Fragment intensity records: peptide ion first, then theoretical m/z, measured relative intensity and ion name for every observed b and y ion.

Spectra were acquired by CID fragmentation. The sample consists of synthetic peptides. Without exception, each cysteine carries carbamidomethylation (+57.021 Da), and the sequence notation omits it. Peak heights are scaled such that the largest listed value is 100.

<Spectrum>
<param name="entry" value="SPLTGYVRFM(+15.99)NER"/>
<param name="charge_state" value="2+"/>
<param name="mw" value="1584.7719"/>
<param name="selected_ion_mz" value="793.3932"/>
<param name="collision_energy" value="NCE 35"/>
<ions>
<peak x="298.176" i="22" assignment="b(3)"/>
<peak x="304.162" i="6" assignment="y(2)"/>
<peak x="399.224" i="19" assignment="b(4)"/>
<peak x="418.204" i="8" assignment="y(3)"/>
<peak x="456.245" i="15" assignment="b(5)"/>
<peak x="484.243" i="9" assignment="y(7)++"/>
<peak x="511.277" i="13" assignment="b(9)++"/>
<peak x="565.240" i="9" assignment="y(4)"/>
<peak x="594.285" i="30" assignment="y(9)++"/>
<peak x="619.309" i="25" assignment="b(6)"/>
<peak x="641.816" i="2" assignment="b(11)++"/>
<peak x="644.809" i="16" assignment="y(10)++"/>
<peak x="701.351" i="73" assignment="y(11)++"/>
<peak x="706.337" i="10" assignment="b(12)++"/>
<peak x="712.308" i="76" assignment="y(5)"/>
<peak x="718.377" i="96" assignment="b(7)"/>
<peak x="868.409" i="17" assignment="y(6)"/>
<peak x="874.478" i="54" assignment="b(8)"/>
<peak x="967.478" i="20" assignment="y(7)"/>
<peak x="1021.547" i="21" assignment="b(9)"/>
<peak x="1130.541" i="4" assignment="y(8)"/>
<peak x="1168.582" i="24" assignment="b(10)"/>
<peak x="1187.563" i="5" assignment="y(9)"/>
<peak x="1288.610" i="2" assignment="y(10)"/>
<peak x="1411.667" i="100" assignment="b(12)"/>
</ions>
</Spectrum>

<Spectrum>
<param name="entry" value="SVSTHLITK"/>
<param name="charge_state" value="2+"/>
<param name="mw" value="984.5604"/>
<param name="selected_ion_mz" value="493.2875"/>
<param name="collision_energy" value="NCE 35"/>
<ions>
<peak x="147.113" i="2" assignment="y(1)"/>
<peak x="187.108" i="17" assignment="b(2)"/>
<peak x="248.160" i="10" assignment="y(2)"/>
<peak x="274.140" i="3" assignment="b(3)"/>
<peak x="306.197" i="6" assignment="y(5)++"/>
<peak x="313.169" i="1" assignment="b(6)++"/>
<peak x="356.721" i="7" assignment="y(6)++"/>
<peak x="361.245" i="9" assignment="y(3)"/>
<peak x="369.711" i="1" assignment="b(7)++"/>
<peak x="375.187" i="1" assignment="b(4)"/>
<peak x="400.237" i="100" assignment="y(7)++"/>
<peak x="420.235" i="1" assignment="b(8)++"/>
<peak x="449.771" i="8" assignment="y(8)++"/>
<peak x="474.329" i="10" assignment="y(4)"/>
<peak x="512.246" i="3" assignment="b(5)"/>
<peak x="611.388" i="15" assignment="y(5)"/>
<peak x="625.330" i="7" assignment="b(6)"/>
<peak x="712.435" i="14" assignment="y(6)"/>
<peak x="738.414" i="11" assignment="b(7)"/>
<peak x="799.467" i="95" assignment="y(7)"/>
<peak x="839.462" i="6" assignment="b(8)"/>
<peak x="898.536" i="1" assignment="y(8)"/>
</ions>
</Spectrum>

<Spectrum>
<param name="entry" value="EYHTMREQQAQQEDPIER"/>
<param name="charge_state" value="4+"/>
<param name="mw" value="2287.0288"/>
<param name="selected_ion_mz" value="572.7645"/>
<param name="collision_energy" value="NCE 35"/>
<ions>
<peak x="175.119" i="2" assignment="y(1)"/>
<peak x="209.126" i="1" assignment="y(3)++"/>
<peak x="257.653" i="39" assignment="y(4)++"/>
<peak x="266.114" i="1" assignment="b(4)++"/>
<peak x="273.459" i="1" assignment="b(6)+++"/>
<peak x="293.113" i="1" assignment="b(2)"/>
<peak x="304.162" i="6" assignment="y(2)"/>
<peak x="315.166" i="10" assignment="y(5)++"/>
<peak x="316.473" i="2" assignment="b(7)+++"/>
<peak x="359.159" i="1" assignment="b(8)+++"/>
<peak x="379.688" i="2" assignment="y(6)++"/>
<peak x="401.845" i="1" assignment="b(9)+++"/>
<peak x="417.246" i="8" assignment="y(3)"/>
<peak x="425.524" i="5" assignment="b(10)+++"/>
<peak x="430.172" i="2" assignment="b(3)"/>
<peak x="443.717" i="9" assignment="y(7)++"/>
<peak x="468.210" i="16" assignment="b(11)+++"/>
<peak x="474.206" i="7" assignment="b(7)++"/>
<peak x="507.746" i="3" assignment="y(8)++"/>
<peak x="510.897" i="38" assignment="b(12)+++"/>
<peak x="514.298" i="75" assignment="y(4)"/>
<peak x="531.220" i="2" assignment="b(4)"/>
<peak x="538.235" i="4" assignment="b(8)++"/>
<peak x="542.933" i="4" assignment="y(13)+++"/>
<peak x="543.265" i="4" assignment="y(9)++"/>
<peak x="553.911" i="100" assignment="b(13)+++"/>
<peak x="586.613" i="17" assignment="y(14)+++"/>
<peak x="592.253" i="36" assignment="b(14)+++"/>
<peak x="602.264" i="13" assignment="b(9)++"/>
<peak x="607.294" i="1" assignment="y(10)++"/>
<peak x="620.295" i="4" assignment="y(15)+++"/>
<peak x="629.325" i="59" assignment="y(5)"/>
<peak x="637.783" i="30" assignment="b(10)++"/>
<peak x="662.260" i="2" assignment="b(5)"/>
<peak x="662.299" i="2" assignment="b(16)+++"/>
<peak x="665.982" i="1" assignment="y(16)+++"/>
<peak x="701.812" i="65" assignment="b(11)++"/>
<peak x="705.313" i="3" assignment="b(17)+++"/>
<peak x="720.336" i="1" assignment="y(17)+++"/>
<peak x="758.368" i="19" assignment="y(6)"/>
<peak x="765.841" i="42" assignment="b(12)++"/>
<peak x="818.361" i="1" assignment="b(6)"/>
<peak x="830.363" i="14" assignment="b(13)++"/>
<peak x="879.415" i="6" assignment="y(14)++"/>
<peak x="886.427" i="10" assignment="y(7)"/>
<peak x="887.876" i="45" assignment="b(14)++"/>
<peak x="936.402" i="1" assignment="b(15)++"/>
<peak x="947.404" i="1" assignment="b(7)"/>
<peak x="992.945" i="1" assignment="b(16)++"/>
<peak x="998.469" i="1" assignment="y(16)++"/>
<peak x="1014.485" i="1" assignment="y(8)"/>
<peak x="1057.466" i="1" assignment="b(17)++"/>
<peak x="1075.463" i="1" assignment="b(8)"/>
<peak x="1203.521" i="1" assignment="b(9)"/>
<peak x="1274.558" i="1" assignment="b(10)"/>
</ions>
</Spectrum>

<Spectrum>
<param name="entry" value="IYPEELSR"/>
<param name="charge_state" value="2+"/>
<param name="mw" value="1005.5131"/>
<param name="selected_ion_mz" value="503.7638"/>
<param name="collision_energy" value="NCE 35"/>
<ions>
<peak x="175.119" i="1" assignment="y(1)"/>
<peak x="262.151" i="1" assignment="y(2)"/>
<peak x="277.155" i="34" assignment="b(2)"/>
<peak x="317.164" i="1" assignment="y(5)++"/>
<peak x="365.690" i="92" assignment="y(6)++"/>
<peak x="374.207" i="1" assignment="b(3)"/>
<peak x="375.235" i="1" assignment="y(3)"/>
<peak x="447.222" i="3" assignment="y(7)++"/>
<peak x="504.278" i="1" assignment="y(4)"/>
<peak x="632.293" i="1" assignment="b(5)"/>
<peak x="633.320" i="1" assignment="y(5)"/>
<peak x="730.373" i="100" assignment="y(6)"/>
<peak x="745.377" i="2" assignment="b(6)"/>
<peak x="832.409" i="1" assignment="b(7)"/>
<peak x="893.436" i="1" assignment="y(7)"/>
</ions>
</Spectrum>

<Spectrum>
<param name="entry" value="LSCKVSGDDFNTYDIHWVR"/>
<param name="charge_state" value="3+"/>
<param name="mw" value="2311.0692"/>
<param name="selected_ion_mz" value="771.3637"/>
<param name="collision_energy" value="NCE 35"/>
<ions>
<peak x="245.128" i="1" assignment="b(4)++"/>
<peak x="274.187" i="2" assignment="y(2)"/>
<peak x="294.662" i="1" assignment="b(5)++"/>
<peak x="299.166" i="3" assignment="y(4)++"/>
<peak x="338.178" i="3" assignment="b(6)++"/>
<peak x="355.708" i="9" assignment="y(5)++"/>
<peak x="361.154" i="2" assignment="b(3)"/>
<peak x="413.222" i="7" assignment="y(6)++"/>
<peak x="424.203" i="4" assignment="b(8)++"/>
<peak x="460.267" i="22" assignment="y(3)"/>
<peak x="481.716" i="5" assignment="b(9)++"/>
<peak x="489.249" i="6" assignment="b(4)"/>
<peak x="494.754" i="10" assignment="y(7)++"/>
<peak x="545.277" i="8" assignment="y(8)++"/>
<peak x="555.250" i="13" assignment="b(10)++"/>
<peak x="588.317" i="16" assignment="b(5)"/>
<peak x="597.326" i="20" assignment="y(4)"/>
<peak x="602.299" i="13" assignment="y(9)++"/>
<peak x="612.272" i="12" assignment="b(11)++"/>
<peak x="675.349" i="24" assignment="b(6)"/>
<peak x="675.833" i="24" assignment="y(10)++"/>
<peak x="710.410" i="16" assignment="y(5)"/>
<peak x="732.371" i="22" assignment="b(7)"/>
<peak x="744.327" i="65" assignment="b(13)++"/>
<peak x="801.841" i="9" assignment="b(14)++"/>
<peak x="819.371" i="7" assignment="y(13)++"/>
<peak x="825.437" i="25" assignment="y(6)"/>
<peak x="847.398" i="8" assignment="b(8)"/>
<peak x="858.383" i="7" assignment="b(15)++"/>
<peak x="862.887" i="35" assignment="y(14)++"/>
<peak x="912.421" i="41" assignment="y(15)++"/>
<peak x="962.425" i="20" assignment="b(9)"/>
<peak x="976.469" i="8" assignment="y(16)++"/>
<peak x="988.500" i="17" assignment="y(7)"/>
<peak x="1019.952" i="10" assignment="b(17)++"/>
<peak x="1056.484" i="100" assignment="y(17)++"/>
<peak x="1069.486" i="10" assignment="b(18)++"/>
<peak x="1089.548" i="7" assignment="y(8)"/>
<peak x="1100.000" i="2" assignment="y(18)++"/>
<peak x="1109.493" i="11" assignment="b(10)"/>
<peak x="1203.591" i="7" assignment="y(9)"/>
<peak x="1223.536" i="4" assignment="b(11)"/>
<peak x="1324.584" i="3" assignment="b(12)"/>
<peak x="1465.686" i="1" assignment="y(11)"/>
<peak x="1487.647" i="1" assignment="b(13)"/>
<peak x="1715.758" i="1" assignment="b(15)"/>
<peak x="1724.766" i="1" assignment="y(14)"/>
</ions>
</Spectrum>

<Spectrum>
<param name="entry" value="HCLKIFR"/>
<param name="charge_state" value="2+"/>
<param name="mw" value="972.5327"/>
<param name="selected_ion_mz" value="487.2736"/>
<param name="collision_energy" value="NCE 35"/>
<ions>
<peak x="175.119" i="36" assignment="y(1)"/>
<peak x="270.142" i="4" assignment="b(4)++"/>
<peak x="282.187" i="5" assignment="y(4)++"/>
<peak x="298.097" i="41" assignment="b(2)"/>
<peak x="322.187" i="14" assignment="y(2)"/>
<peak x="338.729" i="6" assignment="y(5)++"/>
<peak x="400.218" i="10" assignment="b(6)++"/>
<peak x="411.181" i="16" assignment="b(3)"/>
<peak x="418.744" i="100" assignment="y(6)++"/>
<peak x="435.271" i="23" assignment="y(3)"/>
<peak x="539.276" i="7" assignment="b(4)"/>
<peak x="563.366" i="30" assignment="y(4)"/>
<peak x="652.360" i="18" assignment="b(5)"/>
<peak x="676.450" i="83" assignment="y(5)"/>
<peak x="799.428" i="10" assignment="b(6)"/>
<peak x="836.481" i="48" assignment="y(6)"/>
</ions>
</Spectrum>

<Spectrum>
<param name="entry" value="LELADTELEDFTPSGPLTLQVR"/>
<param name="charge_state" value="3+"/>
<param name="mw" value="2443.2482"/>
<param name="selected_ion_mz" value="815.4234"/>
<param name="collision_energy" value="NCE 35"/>
<ions>
<peak x="243.134" i="7" assignment="b(2)"/>
<peak x="258.169" i="2" assignment="y(4)++"/>
<peak x="274.187" i="3" assignment="y(2)"/>
<peak x="308.692" i="1" assignment="y(5)++"/>
<peak x="356.218" i="1" assignment="b(3)"/>
<peak x="365.235" i="1" assignment="y(6)++"/>
<peak x="402.246" i="6" assignment="y(3)"/>
<peak x="413.761" i="5" assignment="y(7)++"/>
<peak x="427.255" i="3" assignment="b(4)"/>
<peak x="442.272" i="2" assignment="y(8)++"/>
<peak x="515.330" i="8" assignment="y(4)"/>
<peak x="534.314" i="100" assignment="y(10)++"/>
<peak x="542.282" i="5" assignment="b(5)"/>
<peak x="584.838" i="16" assignment="y(11)++"/>
<peak x="616.378" i="9" assignment="y(5)"/>
<peak x="643.330" i="8" assignment="b(6)"/>
<peak x="658.372" i="6" assignment="y(12)++"/>
<peak x="715.886" i="16" assignment="y(13)++"/>
<peak x="729.462" i="4" assignment="y(6)"/>
<peak x="772.372" i="18" assignment="b(7)"/>
<peak x="780.407" i="19" assignment="y(14)++"/>
<peak x="826.515" i="26" assignment="y(7)"/>
<peak x="836.949" i="12" assignment="y(15)++"/>
<peak x="883.536" i="16" assignment="y(8)"/>
<peak x="885.456" i="9" assignment="b(8)"/>
<peak x="970.568" i="12" assignment="y(9)"/>
<peak x="1009.507" i="6" assignment="y(18)++"/>
<peak x="1014.499" i="15" assignment="b(9)"/>
<peak x="1045.026" i="11" assignment="y(19)++"/>
<peak x="1067.621" i="55" assignment="y(10)"/>
<peak x="1101.568" i="15" assignment="y(20)++"/>
<peak x="1129.526" i="14" assignment="b(10)"/>
<peak x="1168.668" i="3" assignment="y(11)"/>
<peak x="1276.594" i="17" assignment="b(11)"/>
<peak x="1315.737" i="2" assignment="y(12)"/>
<peak x="1377.642" i="38" assignment="b(12)"/>
<peak x="1430.764" i="1" assignment="y(13)"/>
<peak x="1474.695" i="1" assignment="b(13)"/>
<peak x="1561.727" i="1" assignment="b(14)"/>
<peak x="1618.748" i="3" assignment="b(15)"/>
</ions>
</Spectrum>

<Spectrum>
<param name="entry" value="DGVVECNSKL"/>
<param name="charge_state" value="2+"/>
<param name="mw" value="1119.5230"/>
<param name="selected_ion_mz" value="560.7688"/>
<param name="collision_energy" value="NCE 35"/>
<ions>
<peak x="173.056" i="2" assignment="b(2)"/>
<peak x="260.197" i="4" assignment="y(2)"/>
<peak x="272.124" i="48" assignment="b(3)"/>
<peak x="311.155" i="1" assignment="y(5)++"/>
<peak x="347.229" i="3" assignment="y(3)"/>
<peak x="371.193" i="26" assignment="b(4)"/>
<peak x="375.676" i="1" assignment="y(6)++"/>
<peak x="425.210" i="9" assignment="y(7)++"/>
<peak x="461.272" i="5" assignment="y(4)"/>
<peak x="474.745" i="5" assignment="y(8)++"/>
<peak x="495.221" i="40" assignment="b(9)++"/>
<peak x="500.235" i="15" assignment="b(5)"/>
<peak x="503.255" i="2" assignment="y(9)++"/>
<peak x="621.302" i="21" assignment="y(5)"/>
<peak x="660.266" i="7" assignment="b(6)"/>
<peak x="750.345" i="65" assignment="y(6)"/>
<peak x="774.309" i="5" assignment="b(7)"/>
<peak x="849.413" i="100" assignment="y(7)"/>
<peak x="861.341" i="16" assignment="b(8)"/>
<peak x="948.482" i="1" assignment="y(8)"/>
<peak x="989.436" i="17" assignment="b(9)"/>
<peak x="1005.503" i="1" assignment="y(9)"/>
</ions>
</Spectrum>

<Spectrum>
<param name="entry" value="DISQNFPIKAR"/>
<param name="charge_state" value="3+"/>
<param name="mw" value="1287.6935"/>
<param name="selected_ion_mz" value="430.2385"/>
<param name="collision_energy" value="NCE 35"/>
<ions>
<peak x="175.119" i="1" assignment="y(1)"/>
<peak x="229.118" i="9" assignment="b(2)"/>
<peak x="244.171" i="1" assignment="y(4)++"/>
<peak x="246.156" i="1" assignment="y(2)"/>
<peak x="292.698" i="1" assignment="y(5)++"/>
<peak x="316.150" i="1" assignment="b(3)"/>
<peak x="366.232" i="1" assignment="y(6)++"/>
<peak x="374.251" i="1" assignment="y(3)"/>
<peak x="423.253" i="3" assignment="y(7)++"/>
<peak x="444.209" i="1" assignment="b(4)"/>
<peak x="487.283" i="2" assignment="y(8)++"/>
<peak x="487.335" i="2" assignment="y(4)"/>
<peak x="522.280" i="2" assignment="b(9)++"/>
<peak x="530.799" i="100" assignment="y(9)++"/>
<peak x="557.798" i="1" assignment="b(10)++"/>
<peak x="558.252" i="1" assignment="b(5)"/>
<peak x="584.388" i="1" assignment="y(5)"/>
<peak x="587.341" i="1" assignment="y(10)++"/>
<peak x="705.320" i="1" assignment="b(6)"/>
<peak x="731.456" i="1" assignment="y(6)"/>
<peak x="802.373" i="1" assignment="b(7)"/>
<peak x="845.499" i="1" assignment="y(7)"/>
</ions>
</Spectrum>

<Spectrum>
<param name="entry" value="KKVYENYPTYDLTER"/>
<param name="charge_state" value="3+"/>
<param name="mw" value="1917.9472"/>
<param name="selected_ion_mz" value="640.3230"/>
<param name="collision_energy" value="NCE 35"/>
<ions>
<peak x="175.119" i="1" assignment="y(1)"/>
<peak x="203.108" i="1" assignment="y(3)++"/>
<peak x="257.197" i="1" assignment="b(2)"/>
<peak x="259.650" i="1" assignment="y(4)++"/>
<peak x="260.168" i="1" assignment="b(4)++"/>
<peak x="304.162" i="3" assignment="y(2)"/>
<peak x="317.164" i="1" assignment="y(5)++"/>
<peak x="324.689" i="1" assignment="b(5)++"/>
<peak x="356.266" i="3" assignment="b(3)"/>
<peak x="381.711" i="1" assignment="b(6)++"/>
<peak x="398.695" i="4" assignment="y(6)++"/>
<peak x="405.209" i="17" assignment="y(3)"/>
<peak x="449.219" i="19" assignment="y(7)++"/>
<peak x="463.243" i="31" assignment="b(7)++"/>
<peak x="497.746" i="100" assignment="y(8)++"/>
<peak x="511.769" i="13" assignment="b(8)++"/>
<peak x="518.293" i="24" assignment="y(4)"/>
<peak x="519.329" i="12" assignment="b(4)"/>
<peak x="562.293" i="16" assignment="b(9)++"/>
<peak x="579.277" i="18" assignment="y(9)++"/>
<peak x="633.320" i="29" assignment="y(5)"/>
<peak x="636.299" i="1" assignment="y(10)++"/>
<peak x="648.372" i="7" assignment="b(5)"/>
<peak x="700.820" i="2" assignment="y(11)++"/>
<peak x="701.338" i="21" assignment="b(11)++"/>
<peak x="757.880" i="15" assignment="b(12)++"/>
<peak x="762.414" i="13" assignment="b(6)"/>
<peak x="782.352" i="4" assignment="y(12)++"/>
<peak x="796.384" i="46" assignment="y(6)"/>
<peak x="808.404" i="7" assignment="b(13)++"/>
<peak x="831.886" i="2" assignment="y(13)++"/>
<peak x="872.925" i="6" assignment="b(14)++"/>
<peak x="895.933" i="8" assignment="y(14)++"/>
<peak x="897.431" i="33" assignment="y(7)"/>
<peak x="925.478" i="77" assignment="b(7)"/>
<peak x="994.484" i="75" assignment="y(8)"/>
<peak x="1022.531" i="1" assignment="b(8)"/>
<peak x="1123.578" i="2" assignment="b(9)"/>
<peak x="1157.547" i="1" assignment="y(9)"/>
<peak x="1271.590" i="1" assignment="y(10)"/>
<peak x="1286.642" i="1" assignment="b(10)"/>
<peak x="1400.633" i="1" assignment="y(11)"/>
<peak x="1401.668" i="1" assignment="b(11)"/>
<peak x="1514.753" i="1" assignment="b(12)"/>
<peak x="1615.800" i="1" assignment="b(13)"/>
</ions>
</Spectrum>

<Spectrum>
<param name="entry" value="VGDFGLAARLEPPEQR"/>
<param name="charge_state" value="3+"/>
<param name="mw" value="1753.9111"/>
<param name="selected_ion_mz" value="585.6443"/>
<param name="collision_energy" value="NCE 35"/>
<ions>
<peak x="175.119" i="1" assignment="y(1)"/>
<peak x="265.140" i="1" assignment="y(4)++"/>
<peak x="272.124" i="7" assignment="b(3)"/>
<peak x="303.178" i="6" assignment="y(2)"/>
<peak x="313.666" i="32" assignment="y(5)++"/>
<peak x="378.188" i="1" assignment="y(6)++"/>
<peak x="419.193" i="5" assignment="b(4)"/>
<peak x="432.220" i="1" assignment="y(3)"/>
<peak x="434.730" i="1" assignment="y(7)++"/>
<peak x="444.240" i="5" assignment="b(9)++"/>
<peak x="476.214" i="4" assignment="b(5)"/>
<peak x="500.782" i="4" assignment="b(10)++"/>
<peak x="512.780" i="5" assignment="y(8)++"/>
<peak x="529.273" i="11" assignment="y(4)"/>
<peak x="548.299" i="20" assignment="y(9)++"/>
<peak x="565.304" i="100" assignment="b(11)++"/>
<peak x="589.298" i="1" assignment="b(6)"/>
<peak x="613.830" i="6" assignment="b(12)++"/>
<peak x="626.326" i="71" assignment="y(5)"/>
<peak x="640.359" i="18" assignment="y(11)++"/>
<peak x="660.335" i="6" assignment="b(7)"/>
<peak x="662.356" i="1" assignment="b(13)++"/>
<peak x="668.870" i="66" assignment="y(12)++"/>
<peak x="726.878" i="3" assignment="b(14)++"/>
<peak x="731.372" i="3" assignment="b(8)"/>
<peak x="742.404" i="28" assignment="y(13)++"/>
<peak x="755.368" i="4" assignment="y(6)"/>
<peak x="790.907" i="1" assignment="b(15)++"/>
<peak x="799.918" i="35" assignment="y(14)++"/>
<peak x="828.429" i="37" assignment="y(15)++"/>
<peak x="868.452" i="4" assignment="y(7)"/>
<peak x="887.473" i="1" assignment="b(9)"/>
<peak x="1000.557" i="1" assignment="b(10)"/>
<peak x="1024.553" i="1" assignment="y(8)"/>
<peak x="1095.591" i="1" assignment="y(9)"/>
<peak x="1129.600" i="12" assignment="b(11)"/>
<peak x="1166.628" i="1" assignment="y(10)"/>
<peak x="1226.653" i="1" assignment="b(12)"/>
</ions>
</Spectrum>

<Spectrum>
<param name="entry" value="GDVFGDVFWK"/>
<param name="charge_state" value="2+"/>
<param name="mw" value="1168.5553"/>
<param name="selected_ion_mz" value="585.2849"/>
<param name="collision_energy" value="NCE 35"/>
<ions>
<peak x="173.056" i="1" assignment="b(2)"/>
<peak x="272.124" i="23" assignment="b(3)"/>
<peak x="333.192" i="11" assignment="y(2)"/>
<peak x="376.192" i="1" assignment="y(6)++"/>
<peak x="419.193" i="19" assignment="b(4)"/>
<peak x="449.727" i="4" assignment="y(7)++"/>
<peak x="476.214" i="5" assignment="b(5)"/>
<peak x="480.261" i="17" assignment="y(3)"/>
<peak x="499.261" i="40" assignment="y(8)++"/>
<peak x="556.774" i="5" assignment="y(9)++"/>
<peak x="579.329" i="6" assignment="y(4)"/>
<peak x="690.309" i="11" assignment="b(7)"/>
<peak x="694.356" i="11" assignment="y(5)"/>
<peak x="751.377" i="100" assignment="y(6)"/>
<peak x="837.378" i="11" assignment="b(8)"/>
<peak x="898.446" i="90" assignment="y(7)"/>
<peak x="997.514" i="4" assignment="y(8)"/>
<peak x="1023.457" i="15" assignment="b(9)"/>
</ions>
</Spectrum>